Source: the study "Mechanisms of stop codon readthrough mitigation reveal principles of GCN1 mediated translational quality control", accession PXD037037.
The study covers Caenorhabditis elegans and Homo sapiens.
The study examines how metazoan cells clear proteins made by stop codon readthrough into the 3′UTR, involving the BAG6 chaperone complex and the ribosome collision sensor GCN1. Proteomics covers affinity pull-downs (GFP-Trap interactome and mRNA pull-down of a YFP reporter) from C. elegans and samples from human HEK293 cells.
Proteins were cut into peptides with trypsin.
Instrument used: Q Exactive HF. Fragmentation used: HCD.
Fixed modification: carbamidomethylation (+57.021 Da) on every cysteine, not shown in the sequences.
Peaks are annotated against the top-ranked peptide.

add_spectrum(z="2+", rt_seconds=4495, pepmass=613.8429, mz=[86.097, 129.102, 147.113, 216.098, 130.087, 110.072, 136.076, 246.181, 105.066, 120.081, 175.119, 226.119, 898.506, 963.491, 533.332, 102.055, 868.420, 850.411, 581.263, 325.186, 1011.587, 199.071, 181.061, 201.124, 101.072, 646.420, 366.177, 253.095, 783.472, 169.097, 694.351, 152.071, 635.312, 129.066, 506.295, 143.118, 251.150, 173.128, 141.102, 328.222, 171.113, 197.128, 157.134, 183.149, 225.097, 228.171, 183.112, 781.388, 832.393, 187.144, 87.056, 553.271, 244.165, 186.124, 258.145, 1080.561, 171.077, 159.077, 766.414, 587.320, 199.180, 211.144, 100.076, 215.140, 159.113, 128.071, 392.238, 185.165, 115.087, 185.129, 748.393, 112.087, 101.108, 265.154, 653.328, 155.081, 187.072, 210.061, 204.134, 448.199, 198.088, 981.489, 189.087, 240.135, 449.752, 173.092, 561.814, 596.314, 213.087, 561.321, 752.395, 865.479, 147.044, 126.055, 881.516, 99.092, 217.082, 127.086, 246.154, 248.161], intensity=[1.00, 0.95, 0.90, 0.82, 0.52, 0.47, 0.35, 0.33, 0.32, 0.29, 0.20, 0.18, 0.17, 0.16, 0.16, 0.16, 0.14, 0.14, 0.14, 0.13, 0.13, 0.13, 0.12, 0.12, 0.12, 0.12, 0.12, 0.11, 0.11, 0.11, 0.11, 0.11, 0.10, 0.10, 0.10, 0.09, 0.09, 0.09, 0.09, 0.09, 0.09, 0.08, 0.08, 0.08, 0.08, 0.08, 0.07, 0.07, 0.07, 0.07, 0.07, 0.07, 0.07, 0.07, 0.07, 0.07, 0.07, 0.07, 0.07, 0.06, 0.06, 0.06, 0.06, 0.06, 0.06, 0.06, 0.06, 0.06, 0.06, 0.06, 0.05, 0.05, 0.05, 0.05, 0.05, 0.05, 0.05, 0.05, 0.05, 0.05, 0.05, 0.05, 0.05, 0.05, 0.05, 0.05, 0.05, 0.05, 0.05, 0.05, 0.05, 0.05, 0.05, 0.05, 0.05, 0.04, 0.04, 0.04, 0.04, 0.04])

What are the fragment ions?
86.097 immonium L/I; 101.072 immonium Q; 101.108 immonium K; 110.072 immonium H; 129.102 y1-H2O+; 130.087 y1-NH3+; 147.113 y1+; 173.128 LS-CO internal; 183.112 LS-H2O internal; 198.088 b2-H2O+; 199.071 b2-NH3+; 201.124 LS internal; 216.098 b2+; 225.097 DH-CO internal; 228.171 y2-H2O+; 246.181 y2+; 251.150 HL internal; 253.095 DH internal; 366.177 IDH internal; 392.238 y7++; 449.752 y8++; 506.295 y9++; 533.332 y5+; 553.271 a5+; 561.321 y10-H2O++; 561.814 y10-NH3++; 581.263 b5+; 646.420 y6+; 694.351 b6+; 781.388 b7+; 783.472 y7+; 850.411 b8-H2O+; 868.420 b8+; 898.506 y8+; 963.491 b9-H2O+; 981.489 b9+; 1011.587 y9+; 1080.561 b10+

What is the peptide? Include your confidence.
SQIDHLSSIVK
Confidence: high

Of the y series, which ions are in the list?
y1, y2, y5, y6, y7, y8 and y9.